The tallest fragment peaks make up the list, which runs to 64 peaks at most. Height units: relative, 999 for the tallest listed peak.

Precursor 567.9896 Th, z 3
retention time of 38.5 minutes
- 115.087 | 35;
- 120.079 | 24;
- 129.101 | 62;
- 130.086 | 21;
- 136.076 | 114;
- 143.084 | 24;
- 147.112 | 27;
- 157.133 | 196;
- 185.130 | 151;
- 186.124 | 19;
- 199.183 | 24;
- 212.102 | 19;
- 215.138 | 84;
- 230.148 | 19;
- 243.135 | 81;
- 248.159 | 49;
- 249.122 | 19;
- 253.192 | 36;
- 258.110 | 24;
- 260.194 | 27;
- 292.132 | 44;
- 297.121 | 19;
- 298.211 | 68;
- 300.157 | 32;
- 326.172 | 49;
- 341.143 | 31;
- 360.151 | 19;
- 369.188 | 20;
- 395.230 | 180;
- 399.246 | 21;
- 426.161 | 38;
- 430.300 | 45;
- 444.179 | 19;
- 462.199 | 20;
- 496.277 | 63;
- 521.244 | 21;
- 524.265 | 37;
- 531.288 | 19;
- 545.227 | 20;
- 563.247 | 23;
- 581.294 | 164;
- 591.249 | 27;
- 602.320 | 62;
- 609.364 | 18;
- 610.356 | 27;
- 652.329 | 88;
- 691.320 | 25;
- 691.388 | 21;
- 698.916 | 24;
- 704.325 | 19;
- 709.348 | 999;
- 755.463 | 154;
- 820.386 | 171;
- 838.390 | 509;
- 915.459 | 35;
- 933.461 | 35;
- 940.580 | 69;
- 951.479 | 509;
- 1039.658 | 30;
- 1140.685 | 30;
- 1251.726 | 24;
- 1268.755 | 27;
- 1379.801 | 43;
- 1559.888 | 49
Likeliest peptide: AAYQQTVGKPLDVALK
ID confidence: secure
Mods: none
Chemical formula: C77H128N20O23
Monoisotopic mass: 1700.9461 Da
Error: +0.5 ppm
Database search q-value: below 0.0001
Order not shown by the fragments: G8-K9, P10-D12, V13-A14
Interpreted peaks: {"115.087": "a(2)", "129.101": "y(1)-18", "130.086": "y(1)-17", "136.076": "imm Y", "143.084": "b(2)", "147.112": "y(1)", "260.194": "y(2)", "430.300": "y(4)", "545.227": "b(5)-17", "698.916": "y(13)(2+)", "755.463": "y(7)", "940.580": "y(9)", "1039.658": "y(10)", "1140.685": "y(11)", "1251.726": "y(12)-17", "1268.755": "y(12)", "1379.801": "y(13)-17", "1559.888": "y(14)"}

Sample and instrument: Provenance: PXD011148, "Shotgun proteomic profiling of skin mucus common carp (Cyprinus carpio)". The material is from Cyprinus carpio. Sample details: material: skin mucus; treatment: Ichthyophthirius multifiliis exposure by cohabitation; time: 9 days post-exposure; group: exposed 9 days. Digestion protease: trypsin. The spectra were recorded on TripleTOF 5600.